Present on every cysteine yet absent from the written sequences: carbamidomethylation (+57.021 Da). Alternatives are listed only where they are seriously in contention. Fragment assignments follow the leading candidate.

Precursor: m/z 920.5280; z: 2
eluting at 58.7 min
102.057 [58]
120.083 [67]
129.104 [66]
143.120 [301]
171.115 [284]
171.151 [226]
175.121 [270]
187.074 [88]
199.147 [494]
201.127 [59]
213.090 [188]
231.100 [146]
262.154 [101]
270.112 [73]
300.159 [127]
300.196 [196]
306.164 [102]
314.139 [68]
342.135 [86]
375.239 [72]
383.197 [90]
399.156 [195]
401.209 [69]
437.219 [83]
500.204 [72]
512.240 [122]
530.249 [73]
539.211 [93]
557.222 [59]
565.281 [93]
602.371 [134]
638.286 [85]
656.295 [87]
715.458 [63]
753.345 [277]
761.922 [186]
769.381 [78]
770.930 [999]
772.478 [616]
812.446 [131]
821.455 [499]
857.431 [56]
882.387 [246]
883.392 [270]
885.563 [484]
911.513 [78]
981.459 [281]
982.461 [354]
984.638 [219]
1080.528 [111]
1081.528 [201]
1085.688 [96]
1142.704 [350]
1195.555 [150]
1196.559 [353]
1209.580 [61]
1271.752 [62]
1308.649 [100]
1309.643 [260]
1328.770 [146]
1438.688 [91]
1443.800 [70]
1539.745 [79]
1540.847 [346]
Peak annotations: 102.057 Imm-E, 171.151 a2, 175.121 y1, 187.074 internal GE, 199.147 b2, 201.127 internal VT, 213.090 internal PD, 262.154 y2, 270.112 internal PDG, 300.196 b3, 314.139 internal TPD, 375.239 y3, 399.156 internal PDGE, 602.371 y5, 715.458 y6, 761.922 y15-H2O 2+, 770.930 y15 2+, 772.478 y7, 812.446 y16-H2O 2+, 821.455 y16 2+, 885.563 y8, 911.513 precursor-H2O 2+, 984.638 y9, 1085.688 y10, 1142.704 y11, 1271.752 y12, 1328.770 y13, 1443.800 y14, 1540.847 y15
Best match: VVTPDGEGTVIGLNLLSR - 99%
PTMs: none
Chemical formula: C80H138N22O27
Calculated mass: 1839.0102 Da
Mass error: +17.0 ppm
Intensity explained: 56%
Bonds covered: 15 of 17
Protein match: Stage 0 sporulation family protein (RAK27_12015, A0AAW9K0I5)
Location: 226-243
Taxon: Carnobacterium maltaromaticum
Another precursor seems to contribute: GIETELDVVEGMQFDR/2 at m/z 919.44, with 171.115 b2, 300.159 b3, 401.209 b4, 437.219 y3, 530.249 b5, 565.281 y4, 753.345 y6, 857.431 b8, 882.387 y7, 981.459 y8, 1080.528 y9, 1195.555 y10, 1308.649 y11

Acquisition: Conditions of this sample: material: bacterial cells; medium: meat simulation medium; time: exponential growth phase. Digest: trypsin. MS2 spectra: HCD, acquired on Q Exactive HF-X.